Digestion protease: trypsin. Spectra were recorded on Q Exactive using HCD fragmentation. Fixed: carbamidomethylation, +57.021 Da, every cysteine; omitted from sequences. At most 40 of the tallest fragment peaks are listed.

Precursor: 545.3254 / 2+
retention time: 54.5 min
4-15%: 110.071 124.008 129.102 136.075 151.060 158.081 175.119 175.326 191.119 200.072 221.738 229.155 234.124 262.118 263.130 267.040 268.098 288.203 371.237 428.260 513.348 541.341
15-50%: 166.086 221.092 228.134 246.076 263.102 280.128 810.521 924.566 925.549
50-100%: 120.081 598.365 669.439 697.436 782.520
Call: RTLGIGVINF (confidence 0.99)
Mods: none
Theoretical neutral mass: 1088.6342 Da
Share of listed intensity explained: 76%
Bonds covered: 7 of 9
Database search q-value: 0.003
Order taken from the database: R1-L3
Annotation:
  120.081 Imm-F
  166.086 y1+
  228.134 int IN
  262.118 y2-H2O+
  263.102 y2-NH3+
  280.128 y2+
  371.237 b3+
  428.260 b4+
  513.348 a5+
  541.341 b5+
  598.365 b6+
  669.439 a7+
  697.436 b7+
  782.520 a8+
  810.521 b8+
  924.566 b9+